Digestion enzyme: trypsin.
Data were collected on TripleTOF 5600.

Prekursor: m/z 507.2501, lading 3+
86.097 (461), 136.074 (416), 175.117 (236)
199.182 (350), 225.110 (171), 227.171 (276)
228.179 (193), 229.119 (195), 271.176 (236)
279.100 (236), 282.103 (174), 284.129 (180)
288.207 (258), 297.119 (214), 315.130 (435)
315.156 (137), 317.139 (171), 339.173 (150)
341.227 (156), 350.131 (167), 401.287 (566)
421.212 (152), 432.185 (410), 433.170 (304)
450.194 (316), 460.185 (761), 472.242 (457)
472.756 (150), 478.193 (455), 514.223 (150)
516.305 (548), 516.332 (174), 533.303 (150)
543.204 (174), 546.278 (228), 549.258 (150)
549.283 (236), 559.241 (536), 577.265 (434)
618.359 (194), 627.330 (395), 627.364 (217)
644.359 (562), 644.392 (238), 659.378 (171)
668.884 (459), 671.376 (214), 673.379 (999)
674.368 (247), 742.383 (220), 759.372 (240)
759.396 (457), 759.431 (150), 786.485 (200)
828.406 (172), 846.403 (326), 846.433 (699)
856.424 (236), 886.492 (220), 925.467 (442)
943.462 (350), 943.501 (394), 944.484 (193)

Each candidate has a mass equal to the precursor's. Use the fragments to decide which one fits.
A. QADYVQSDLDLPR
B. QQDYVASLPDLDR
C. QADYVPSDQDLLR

The answer is C. Matched b and y ion counts: 6 for A, 1 for B and 11 for C.

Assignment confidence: 99%
Peak identities: 86.10 = L/I immonium, 136.07 = Y immonium, 175.12 = y1, 229.12 = internal DL, 271.18 = y2-NH3, 279.10 = internal DY, 288.21 = y2, 297.12 = b3-H2O, 315.13 = b3, 401.29 = y3, 460.19 = b4-H2O, 472.24 = y8²⁺, 478.19 = b4, 516.31 = y4, 543.20 = internal PSDQD, 559.24 = b5-H2O, 577.27 = b5, 742.38 = y6-NH3, 759.40 = y6, 828.41 = y7-H2O, 846.43 = y7, 925.47 = y8-H2O, 943.50 = y8